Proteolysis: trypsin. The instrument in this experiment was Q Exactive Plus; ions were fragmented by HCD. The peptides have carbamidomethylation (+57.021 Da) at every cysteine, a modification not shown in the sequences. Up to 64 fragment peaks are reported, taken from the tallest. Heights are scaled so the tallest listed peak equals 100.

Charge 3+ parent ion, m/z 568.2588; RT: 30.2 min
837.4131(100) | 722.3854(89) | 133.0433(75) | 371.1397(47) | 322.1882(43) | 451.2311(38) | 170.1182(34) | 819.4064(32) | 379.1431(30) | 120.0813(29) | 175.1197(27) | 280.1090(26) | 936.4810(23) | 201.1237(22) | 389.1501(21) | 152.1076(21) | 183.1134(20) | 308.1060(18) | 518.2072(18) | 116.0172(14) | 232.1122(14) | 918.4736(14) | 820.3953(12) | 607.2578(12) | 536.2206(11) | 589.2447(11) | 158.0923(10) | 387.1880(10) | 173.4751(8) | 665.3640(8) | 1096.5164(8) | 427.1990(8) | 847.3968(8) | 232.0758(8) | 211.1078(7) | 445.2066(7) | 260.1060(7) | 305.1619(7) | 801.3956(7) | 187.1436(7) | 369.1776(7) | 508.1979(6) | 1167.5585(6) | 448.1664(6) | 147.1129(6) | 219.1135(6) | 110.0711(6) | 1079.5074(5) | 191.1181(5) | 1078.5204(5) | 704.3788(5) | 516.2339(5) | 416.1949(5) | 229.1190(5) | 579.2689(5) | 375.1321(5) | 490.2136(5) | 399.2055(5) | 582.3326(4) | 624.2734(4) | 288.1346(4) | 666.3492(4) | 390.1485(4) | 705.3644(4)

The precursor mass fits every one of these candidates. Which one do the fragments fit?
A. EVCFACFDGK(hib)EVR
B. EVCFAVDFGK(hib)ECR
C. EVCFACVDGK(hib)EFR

Choice C (EVCFACVDGK(hib)EFR).

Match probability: 0.90
Assignments: 175.1197: y1 | 322.1882: y2 | 451.2311: y3 | 665.3640: y4 | 722.3854: y5 | 837.4131: y6 | 936.4810: y7 | 1096.5164: y8 | 1167.5585: y9 | 229.1190: b2 | 389.1501: b3 | 536.2206: b4 | 607.2578: b5 | 158.0923: y1-NH3 | 305.1619: y2-NH3 | 704.3788: y5-H2O | 705.3644: y5-NH3 | 819.4064: y6-H2O | 918.4736: y7-H2O | 211.1078: b2-H2O | 371.1397: b3-H2O | 518.2072: b4-H2O | 589.2447: b5-H2O | 201.1237: a2 | 191.1181: FA-CO internal | 219.1135: FA internal | 232.0758: AC internal | 232.1122: VC-CO internal | 260.1060: VC internal | 308.1060: CF internal | 375.1321: CVD internal | 379.1431: CFA internal | 387.1880: DGK(hib) internal | 516.2339: DGK(hib)E internal | 120.0813: imm(F) | 133.0433: imm(C(cam))